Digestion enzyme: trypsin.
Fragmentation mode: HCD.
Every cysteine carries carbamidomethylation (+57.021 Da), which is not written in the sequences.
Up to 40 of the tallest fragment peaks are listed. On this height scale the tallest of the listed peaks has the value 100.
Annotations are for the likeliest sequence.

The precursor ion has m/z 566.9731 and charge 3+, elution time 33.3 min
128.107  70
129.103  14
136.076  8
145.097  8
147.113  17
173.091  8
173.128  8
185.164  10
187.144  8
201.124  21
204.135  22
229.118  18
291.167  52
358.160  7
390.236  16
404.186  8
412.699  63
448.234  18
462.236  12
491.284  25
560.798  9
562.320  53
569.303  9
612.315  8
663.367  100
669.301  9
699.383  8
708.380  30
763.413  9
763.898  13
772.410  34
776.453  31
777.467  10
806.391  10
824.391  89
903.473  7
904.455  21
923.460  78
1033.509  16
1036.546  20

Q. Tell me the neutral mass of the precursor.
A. Taking the proton mass 1.00728 off the m/z and then multiplying by 3 gives 1697.897 Da.

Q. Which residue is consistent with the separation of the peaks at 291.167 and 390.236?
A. Measured gap 99.069 versus residue mass 99.068: a match to valine (V).

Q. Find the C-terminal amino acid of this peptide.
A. K, lysine.

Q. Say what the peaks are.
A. 147.113 (y1) | 204.135 (y2) | 291.167 (y3) | 390.236 (y4) | 491.284 (y5) | 562.320 (y6) | 663.367 (y7) | 776.453 (y8) | 708.380 (y14++) | 772.410 (y15++) | 612.315 (b5) | 824.391 (b7) | 412.699 (b7++) | 923.460 (b8) | 462.236 (b8++) | 1036.546 (b9) | 569.303 (b10++) | 129.103 (y1-H2O) | 763.898 (y15-NH3++) | 404.186 (b7-NH3++) | 128.107 (a1) | 145.097 (int TA-CO) | 173.091 (int TA) | 173.128 (int TV-CO) | 201.124 (int TV)

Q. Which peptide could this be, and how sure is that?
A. [Acetyl]-LQDRGPDVLTATVSGK 99%

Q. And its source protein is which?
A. Inter-alpha-trypsin inhibitor heavy chain H4 (ITIH4, Q14624), residues 497 to 512.